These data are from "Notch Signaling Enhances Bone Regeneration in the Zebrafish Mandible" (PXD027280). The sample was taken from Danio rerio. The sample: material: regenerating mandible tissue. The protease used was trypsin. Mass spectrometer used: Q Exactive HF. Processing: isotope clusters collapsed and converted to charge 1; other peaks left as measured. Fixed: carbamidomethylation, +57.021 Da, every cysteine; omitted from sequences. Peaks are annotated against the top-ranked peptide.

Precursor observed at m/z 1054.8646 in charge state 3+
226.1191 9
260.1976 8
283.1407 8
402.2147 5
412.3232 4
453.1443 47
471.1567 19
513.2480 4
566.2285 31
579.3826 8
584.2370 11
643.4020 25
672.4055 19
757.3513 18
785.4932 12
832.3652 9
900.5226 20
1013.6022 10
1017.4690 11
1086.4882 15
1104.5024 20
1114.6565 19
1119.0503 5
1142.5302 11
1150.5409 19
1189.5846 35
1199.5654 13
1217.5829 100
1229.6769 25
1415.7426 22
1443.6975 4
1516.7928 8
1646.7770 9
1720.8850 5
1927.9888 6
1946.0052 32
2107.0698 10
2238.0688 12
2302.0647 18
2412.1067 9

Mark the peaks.
mz,ion
260.20,y2
672.41,y7
785.49,y8
900.52,y9
1013.60,y10
1114.66,y11
1229.68,y12
1415.74,y13
1516.79,y14
1720.89,y16
1946.01,y18
757.35,b6
1017.47,b8
1104.50,b9
1217.58,b10
1646.78,b14
1927.99,y18-H2O
1086.49,b9-H2O
1199.57,b10-H2O
1443.70,b26-NH3++
1189.58,a10
226.12,PQ internal
283.14,PQG internal

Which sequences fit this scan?
DNIREEPYSLPQGFTWDTLDLGNAAVLK
Estimated probability: 99%
Competing matches: none

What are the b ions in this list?
b6, b8, b9, b10 and b14.

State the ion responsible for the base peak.
At m/z 1217.5829: b10, corresponding to the first 10 residues (DNIREEPYSL), charge 1+.

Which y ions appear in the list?
y2, y7, y8, y9, y10, y11, y12, y13, y14, y16 and y18.

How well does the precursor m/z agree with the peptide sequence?
Referenced to the computed m/z of 1054.8629, the error is +1.6 ppm.